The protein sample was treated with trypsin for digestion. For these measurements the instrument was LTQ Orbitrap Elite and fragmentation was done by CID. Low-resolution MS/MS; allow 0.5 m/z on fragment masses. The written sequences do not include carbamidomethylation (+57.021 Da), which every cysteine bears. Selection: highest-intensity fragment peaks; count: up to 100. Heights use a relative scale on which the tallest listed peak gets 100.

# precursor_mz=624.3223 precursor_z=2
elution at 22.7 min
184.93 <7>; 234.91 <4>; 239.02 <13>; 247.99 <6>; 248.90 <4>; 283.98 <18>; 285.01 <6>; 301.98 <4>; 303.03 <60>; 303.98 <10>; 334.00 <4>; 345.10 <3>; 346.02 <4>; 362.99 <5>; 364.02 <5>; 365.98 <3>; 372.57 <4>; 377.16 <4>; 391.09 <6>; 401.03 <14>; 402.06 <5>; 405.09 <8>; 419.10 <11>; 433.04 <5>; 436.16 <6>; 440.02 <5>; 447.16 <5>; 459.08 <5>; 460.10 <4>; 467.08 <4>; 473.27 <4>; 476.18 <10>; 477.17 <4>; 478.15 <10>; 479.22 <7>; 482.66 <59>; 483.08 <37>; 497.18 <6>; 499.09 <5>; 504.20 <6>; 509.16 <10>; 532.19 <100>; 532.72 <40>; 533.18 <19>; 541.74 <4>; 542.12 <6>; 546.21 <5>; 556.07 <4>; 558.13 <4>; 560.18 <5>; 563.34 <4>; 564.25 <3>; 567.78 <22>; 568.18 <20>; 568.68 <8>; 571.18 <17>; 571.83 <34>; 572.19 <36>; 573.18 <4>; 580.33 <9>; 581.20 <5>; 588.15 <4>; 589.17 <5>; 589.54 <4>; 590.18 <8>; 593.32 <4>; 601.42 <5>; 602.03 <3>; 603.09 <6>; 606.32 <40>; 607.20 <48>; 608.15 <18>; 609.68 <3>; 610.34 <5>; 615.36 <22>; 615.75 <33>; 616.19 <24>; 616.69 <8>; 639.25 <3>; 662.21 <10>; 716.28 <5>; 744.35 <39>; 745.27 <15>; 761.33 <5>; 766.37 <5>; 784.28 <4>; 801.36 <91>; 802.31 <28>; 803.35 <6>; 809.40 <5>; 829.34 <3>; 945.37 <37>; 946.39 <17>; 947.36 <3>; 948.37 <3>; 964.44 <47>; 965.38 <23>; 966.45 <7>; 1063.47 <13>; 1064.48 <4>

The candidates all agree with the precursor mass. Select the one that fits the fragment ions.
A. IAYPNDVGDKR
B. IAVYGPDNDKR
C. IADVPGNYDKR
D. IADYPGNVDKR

Option B, IAVYGPDNDKR.

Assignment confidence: 0.99
Explained peaks: {"y2": 303.03, "b4": 447.16, "y8++": 482.66, "b5": 504.20, "y9++": 532.72, "y10++": 567.78, "b6": 601.42, "p-H2O++": 615.75, "b7": 716.28, "y6": 744.35, "y6 M+1": 745.27, "y7-NH3": 784.28, "y7": 801.36, "y7 M+1": 802.31, "b9": 945.37, "y8": 964.44, "y8 M+1": 965.38, "y9": 1063.47, "y9 M+1": 1064.48}